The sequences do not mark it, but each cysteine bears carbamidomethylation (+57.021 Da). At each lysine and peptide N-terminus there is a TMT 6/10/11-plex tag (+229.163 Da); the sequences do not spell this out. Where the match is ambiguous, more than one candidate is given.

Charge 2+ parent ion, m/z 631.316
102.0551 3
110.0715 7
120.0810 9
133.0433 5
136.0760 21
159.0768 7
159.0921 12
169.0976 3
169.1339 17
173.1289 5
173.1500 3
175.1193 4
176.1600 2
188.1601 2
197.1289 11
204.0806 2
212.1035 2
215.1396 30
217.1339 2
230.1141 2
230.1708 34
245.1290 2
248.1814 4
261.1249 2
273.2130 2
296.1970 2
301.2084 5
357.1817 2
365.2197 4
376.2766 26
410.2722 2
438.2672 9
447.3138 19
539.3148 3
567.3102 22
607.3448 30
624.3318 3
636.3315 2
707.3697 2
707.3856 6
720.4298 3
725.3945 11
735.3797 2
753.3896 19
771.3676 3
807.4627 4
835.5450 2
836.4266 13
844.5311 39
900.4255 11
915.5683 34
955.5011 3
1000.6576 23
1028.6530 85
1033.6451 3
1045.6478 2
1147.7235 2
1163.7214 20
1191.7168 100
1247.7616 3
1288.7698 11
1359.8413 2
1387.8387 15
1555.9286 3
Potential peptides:
#1 AHEWM(+15.99)FPV [99%]
Modifications: oxidation on M5
Elemental formula: C57[13C]4H85N12[15N]O14S
Bond coverage: 6 of 7
Species: Homo sapiens
Measured neutral mass: 1260.617 Da
Peak labels:
imm E: 102.06
imm H: 110.07
imm F: 120.08
imm W: 159.09
y(2)-H2O+: 197.13
y(2)+: 215.14
whole tag: 230.17
a(1)+: 273.21
b(1)+: 301.21
a(2)+: 410.27
b(2)+: 438.27
a(3)+: 539.31
b(3)+: 567.31
a(4)+: 725.39
b(4)-H2O+: 735.38
b(4)+: 753.39
b(5)-CH4SO+: 836.43
b(5)+: 900.43

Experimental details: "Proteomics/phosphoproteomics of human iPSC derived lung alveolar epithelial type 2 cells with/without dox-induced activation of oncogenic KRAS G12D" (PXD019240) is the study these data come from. The sample was obtained from Homo sapiens. Recorded for this sample: strain: iPSC line with NKX2-1 GFP and SFTPC tdTomato reporters; material: iPSC-derived alveolar epithelial type 2 cells; genotype: doxycycline-inducible KRAS G12D in AAVS1; extract: whole proteome; tmt mix: doxycycline vs vehicle. Proteins were proteolysed with trypsin. Mass spectrometer: Q Exactive HF-X. Fragment peaks have been charge-reduced to 1+ wherever their charge could be determined.